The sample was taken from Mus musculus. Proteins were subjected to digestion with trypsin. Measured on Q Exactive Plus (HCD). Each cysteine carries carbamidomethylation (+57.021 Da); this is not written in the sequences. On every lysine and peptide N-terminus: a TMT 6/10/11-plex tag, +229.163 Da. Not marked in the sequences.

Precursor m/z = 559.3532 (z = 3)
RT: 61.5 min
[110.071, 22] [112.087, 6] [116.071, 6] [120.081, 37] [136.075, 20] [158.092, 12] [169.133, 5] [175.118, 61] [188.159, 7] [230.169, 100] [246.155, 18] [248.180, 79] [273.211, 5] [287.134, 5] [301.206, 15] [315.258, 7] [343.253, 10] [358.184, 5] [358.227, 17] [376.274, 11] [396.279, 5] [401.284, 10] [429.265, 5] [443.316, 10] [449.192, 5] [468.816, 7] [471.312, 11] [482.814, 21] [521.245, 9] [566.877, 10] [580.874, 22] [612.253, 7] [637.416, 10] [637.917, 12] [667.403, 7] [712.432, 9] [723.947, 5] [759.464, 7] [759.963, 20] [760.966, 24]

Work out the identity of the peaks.
175.118 -> y1 +R, 712.432 -> y6, 667.403 -> y9(2+) +TKY, 343.253 -> b1 +I, 401.284 -> b3(2+) +TK, 482.814 -> b4(2+) +Y, 580.874 -> b6(2+) +PV, 637.416 -> b7(2+) +L, 158.092 -> y1-17, 287.134 -> y2-17, 315.258 -> a1, 112.087 -> imm. R-17, 136.075 -> imm. Y, 230.169 -> whole tag, 637.917 -> b7(2+) 13C

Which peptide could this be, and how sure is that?
ITKYPVLVER
Confidence in the match: 99%